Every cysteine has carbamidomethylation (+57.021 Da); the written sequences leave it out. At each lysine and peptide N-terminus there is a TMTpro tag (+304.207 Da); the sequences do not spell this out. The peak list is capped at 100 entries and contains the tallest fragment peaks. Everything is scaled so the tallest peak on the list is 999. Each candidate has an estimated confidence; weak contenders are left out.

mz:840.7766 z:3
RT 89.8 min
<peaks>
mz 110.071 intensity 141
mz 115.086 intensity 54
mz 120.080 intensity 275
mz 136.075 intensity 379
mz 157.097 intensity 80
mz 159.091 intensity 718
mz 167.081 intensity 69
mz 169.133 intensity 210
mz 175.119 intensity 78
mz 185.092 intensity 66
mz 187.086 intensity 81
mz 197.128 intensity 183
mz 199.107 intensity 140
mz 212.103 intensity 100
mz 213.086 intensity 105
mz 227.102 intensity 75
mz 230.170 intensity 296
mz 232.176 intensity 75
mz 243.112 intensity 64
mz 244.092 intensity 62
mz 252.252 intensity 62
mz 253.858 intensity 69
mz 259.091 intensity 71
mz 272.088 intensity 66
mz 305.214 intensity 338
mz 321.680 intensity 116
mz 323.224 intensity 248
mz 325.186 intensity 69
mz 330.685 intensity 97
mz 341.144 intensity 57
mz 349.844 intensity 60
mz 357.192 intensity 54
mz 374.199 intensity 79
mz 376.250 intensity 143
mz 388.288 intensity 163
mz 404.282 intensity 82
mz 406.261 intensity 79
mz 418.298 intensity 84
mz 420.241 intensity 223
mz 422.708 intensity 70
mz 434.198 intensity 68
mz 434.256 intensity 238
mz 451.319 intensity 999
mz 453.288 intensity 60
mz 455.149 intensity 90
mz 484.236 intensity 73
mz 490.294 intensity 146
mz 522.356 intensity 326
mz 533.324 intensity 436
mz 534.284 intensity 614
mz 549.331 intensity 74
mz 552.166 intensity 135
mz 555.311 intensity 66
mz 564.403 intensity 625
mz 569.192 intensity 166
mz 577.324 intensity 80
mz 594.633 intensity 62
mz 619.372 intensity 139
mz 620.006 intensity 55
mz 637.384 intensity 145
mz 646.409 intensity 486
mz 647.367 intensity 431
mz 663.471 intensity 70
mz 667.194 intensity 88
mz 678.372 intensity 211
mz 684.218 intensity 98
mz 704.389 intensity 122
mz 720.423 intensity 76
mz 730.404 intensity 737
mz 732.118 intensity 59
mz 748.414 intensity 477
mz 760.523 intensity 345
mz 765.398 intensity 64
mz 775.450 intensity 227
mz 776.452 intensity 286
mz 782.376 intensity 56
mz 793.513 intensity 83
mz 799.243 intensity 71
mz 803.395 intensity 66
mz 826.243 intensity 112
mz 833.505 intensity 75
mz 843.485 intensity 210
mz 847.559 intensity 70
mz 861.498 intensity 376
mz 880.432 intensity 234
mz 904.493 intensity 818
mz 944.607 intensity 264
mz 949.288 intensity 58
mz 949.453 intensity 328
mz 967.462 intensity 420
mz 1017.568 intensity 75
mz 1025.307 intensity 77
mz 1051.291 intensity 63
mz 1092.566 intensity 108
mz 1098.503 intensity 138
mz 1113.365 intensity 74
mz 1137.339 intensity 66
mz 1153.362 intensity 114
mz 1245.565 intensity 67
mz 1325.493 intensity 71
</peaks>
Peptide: ANSTSDSMFTETPSPVLK
Conf.: confident, 99%
Runners-up: none in contention
Molecular formula: C97[13C]14H180N22[15N]4O37S
Error: +0.2 ppm
Matched intensity: 27%
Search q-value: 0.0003
Source protein: Cdc42 effector protein 3 (Cdc42ep3, Q9CQC5)
Residues: 87-104
Peak identities: immonium F = 120.080 | intact tag = 305.214 | b1+ = 376.250 | y1+ = 451.319 | b2+ = 490.294 | a3+ = 549.331 | y2+ = 564.403 | b3+ = 577.324 | y3+ = 663.471 | b4+ = 678.372 | y4+ = 760.523 | b5+ = 765.398 | y5+ = 847.559 | b6+ = 880.432 | y6+ = 944.607 | b7-H2O+ = 949.453 | b7+ = 967.462 | b8+ = 1098.503 | b9+ = 1245.565

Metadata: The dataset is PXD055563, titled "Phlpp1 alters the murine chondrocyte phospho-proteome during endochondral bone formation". The sample was prepared from Mus musculus. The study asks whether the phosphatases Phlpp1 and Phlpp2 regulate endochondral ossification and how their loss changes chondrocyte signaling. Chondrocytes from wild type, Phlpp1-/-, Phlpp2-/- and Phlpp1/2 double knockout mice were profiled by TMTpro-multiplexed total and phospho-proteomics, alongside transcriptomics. Experimental condition: material: chondrocytes; extract: total protein (unenriched); fraction: 03. Digest: trypsin. What were the spectra measured on? Orbitrap Fusion Lumos.